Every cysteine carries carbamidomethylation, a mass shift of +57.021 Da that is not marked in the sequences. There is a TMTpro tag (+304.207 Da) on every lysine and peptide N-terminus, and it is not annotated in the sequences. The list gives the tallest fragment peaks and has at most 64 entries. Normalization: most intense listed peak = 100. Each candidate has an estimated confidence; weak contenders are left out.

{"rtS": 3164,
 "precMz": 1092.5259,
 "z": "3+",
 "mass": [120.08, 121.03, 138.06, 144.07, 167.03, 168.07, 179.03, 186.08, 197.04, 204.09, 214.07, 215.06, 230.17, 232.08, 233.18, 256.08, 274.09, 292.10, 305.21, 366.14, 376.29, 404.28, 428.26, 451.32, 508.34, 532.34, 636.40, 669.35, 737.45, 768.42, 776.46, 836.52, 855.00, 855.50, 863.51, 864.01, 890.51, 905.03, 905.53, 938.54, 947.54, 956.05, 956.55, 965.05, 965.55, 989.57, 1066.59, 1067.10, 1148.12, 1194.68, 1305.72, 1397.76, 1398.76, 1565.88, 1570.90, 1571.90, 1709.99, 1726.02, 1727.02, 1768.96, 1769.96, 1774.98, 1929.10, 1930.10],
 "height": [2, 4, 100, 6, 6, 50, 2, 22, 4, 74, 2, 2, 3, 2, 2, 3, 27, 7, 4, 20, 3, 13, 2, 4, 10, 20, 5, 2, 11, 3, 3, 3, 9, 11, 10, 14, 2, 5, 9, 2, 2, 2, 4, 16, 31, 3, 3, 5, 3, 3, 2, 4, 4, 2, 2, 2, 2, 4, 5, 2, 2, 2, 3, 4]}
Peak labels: 138.06 -> oxonium HexNAc fragment, 204.09 -> oxonium HexNAc, 168.07 -> oxonium HexNAc-2H2O, 965.55 -> Y1(2+) M+1, 274.09 -> oxonium NeuAc-H2O, 186.08 -> oxonium HexNAc-H2O, 366.14 -> oxonium HexHexNAc, 532.34 -> b(2), 965.05 -> Y1(2+), 864.01 -> Y0(2+) M+1, 404.28 -> b(1), 737.45 -> y(4), 863.51 -> Y0(2+), 508.34 -> y(2), 292.10 -> oxonium NeuAc, 144.07 -> oxonium HexNAc fragment, 1067.10 -> Y2(2+) M+1, 636.40 -> y(3), 1727.02 -> Y0 M+1, 1930.10 -> Y1 M+1, 451.32 -> y(1), 1726.02 -> Y0, 305.21 -> tag ion, 989.57 -> b(6), 836.52 -> y(5), 376.29 -> a(1), 1194.68 -> y(8), 1066.59 -> Y2(2+), 776.46 -> b(4), 1929.10 -> Y1, 890.51 -> b(5), 120.08 -> imm(F), 1305.72 -> y(9)-NH3
Proposed peptides:
1. VQPFN(+1548.54)VTQGK picked at isotope +1 (probable)
Modifications: an N-glycan of composition HexNAc3Hex4NeuAc1 on N5 | Monoisotopic mass: 3273.5519 Da | Explained intensity: 82% | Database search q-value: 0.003 | Protein match: Lysosome-associated membrane glycoprotein 2 (LAMP2, P13473) | Protein positions: 352-361 | Protein's organism: Homo sapiens | Observed mass: 3274.556 Da (M+1 peak) | Order not fixed by the main ion series: P3-F4

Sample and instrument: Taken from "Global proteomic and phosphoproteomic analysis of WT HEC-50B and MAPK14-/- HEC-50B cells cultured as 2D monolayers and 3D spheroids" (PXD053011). Sample origin: Homo sapiens. The sample: strain: HEC-50B; material: cells; time: 12 days culture; extract: phosphopeptides (Fe-NTA enrichment); mixed conditions: wild type and MAPK14 knockout, 2D monolayer and 3D spheroid; fraction: 4. Proteins were proteolysed with trypsin. Instrument: Orbitrap Exploris 480, HCD.